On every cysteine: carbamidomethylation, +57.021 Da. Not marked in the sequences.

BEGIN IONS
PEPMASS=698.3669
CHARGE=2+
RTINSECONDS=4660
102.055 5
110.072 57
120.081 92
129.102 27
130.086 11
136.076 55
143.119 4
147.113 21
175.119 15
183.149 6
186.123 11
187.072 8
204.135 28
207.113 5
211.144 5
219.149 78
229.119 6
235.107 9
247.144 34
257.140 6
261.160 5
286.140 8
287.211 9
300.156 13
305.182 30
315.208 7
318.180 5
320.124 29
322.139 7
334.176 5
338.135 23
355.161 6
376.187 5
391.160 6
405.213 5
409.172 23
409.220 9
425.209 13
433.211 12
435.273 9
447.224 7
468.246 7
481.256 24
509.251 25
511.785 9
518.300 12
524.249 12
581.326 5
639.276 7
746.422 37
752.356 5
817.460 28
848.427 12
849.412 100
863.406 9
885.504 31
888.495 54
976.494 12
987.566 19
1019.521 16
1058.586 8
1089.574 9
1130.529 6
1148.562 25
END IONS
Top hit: SSYAVAAPVDFLR, 0.99
Mods: none; Elemental formula: C64H98N16O19; Error: -0.1 ppm; Matched intensity: 35%; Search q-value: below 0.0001; From protein: Membrane-associated phosphatidylinositol transfer protein 1 (Pitpnm1, O35954); Position in protein: 1189-1201; Order taken from the database: S1-Y3, P8-D10, F11-L12
Interpreted peaks:
120.081 → imm. F
136.076 → imm. Y
175.119 → y1
320.124 → b3-H2O
322.139 → int SYA
334.176 → int YAV
338.135 → b3
376.187 → int DFL
391.160 → b4-H2O
405.213 → int YAVA
409.172 → b4
435.273 → y3
746.422 → y6
817.460 → y7
888.495 → y8
987.566 → y9

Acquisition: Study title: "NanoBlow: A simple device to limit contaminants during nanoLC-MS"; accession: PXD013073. The sample analysed here came from Mus musculus. Experimental condition: material: brain tryptic digest; dose: 100 ng peptide injected. Proteins were proteolysed with trypsin. The fragmentation method was HCD, and the measurements were made on Q Exactive.